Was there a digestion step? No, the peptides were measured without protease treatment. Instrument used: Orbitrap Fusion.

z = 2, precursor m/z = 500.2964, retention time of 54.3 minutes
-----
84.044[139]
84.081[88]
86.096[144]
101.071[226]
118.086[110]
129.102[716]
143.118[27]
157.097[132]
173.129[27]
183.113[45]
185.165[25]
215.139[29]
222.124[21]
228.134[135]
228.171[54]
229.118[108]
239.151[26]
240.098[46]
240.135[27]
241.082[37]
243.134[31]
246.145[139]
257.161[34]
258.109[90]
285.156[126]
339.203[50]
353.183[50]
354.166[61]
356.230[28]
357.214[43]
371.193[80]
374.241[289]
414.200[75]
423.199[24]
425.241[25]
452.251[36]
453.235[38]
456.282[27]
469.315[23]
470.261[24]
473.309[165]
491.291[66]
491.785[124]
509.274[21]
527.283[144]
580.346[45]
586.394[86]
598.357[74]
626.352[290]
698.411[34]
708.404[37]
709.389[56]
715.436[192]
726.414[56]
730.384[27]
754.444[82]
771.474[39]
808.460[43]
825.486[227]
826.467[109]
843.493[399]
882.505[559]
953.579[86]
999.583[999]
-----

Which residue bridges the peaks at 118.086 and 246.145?
Gap: 128.059 | Match: glutamine (Q) | Residue mass: 128.059

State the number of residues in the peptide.
Length: 9 residues.

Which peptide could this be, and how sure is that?
GVQELVKQV
Conf.: 0.99
Competing matches: nothing close

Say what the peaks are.
999.583 (precursor) | 129.102 (a2) | 882.505 (b8) | 843.493 (y7) | 626.352 (b6) | 374.241 (y3) | 825.486 (y7-18) | 101.071 (imm. Q) | 715.436 (y6) | 473.309 (y4) | 86.096 (imm. L/I) | 527.283 (b5) | 84.044 (imm. E-18) | 246.145 (y2) | 228.134 (y2-18) | 157.097 (b2) | 285.156 (b3) | 491.785 (precursor-17^2) | 118.086 (y1) | 826.467 (y7-17) | 229.118 (y2-17) | 258.109 (int QE) | 84.081 (imm. K-17) | 586.394 (y5) | 754.444 (b7) | 371.193 (int QEL) | 414.200 (b4) | 598.357 (a6) | 491.291 (precursor-18^2) | 228.171 (int VK) | 353.183 (int QEL-18) | 240.098 (int QE-18) | 357.214 (y3-17) | 257.161 (a3) | 698.411 (y6-17) | 243.134 (int EL) | 215.139 (int EL-28) | 356.230 (y3-18) | 456.282 (y4-17) | 470.261 (int VQEL) | 469.315 (int LVKQ) | 509.274 (b5-18)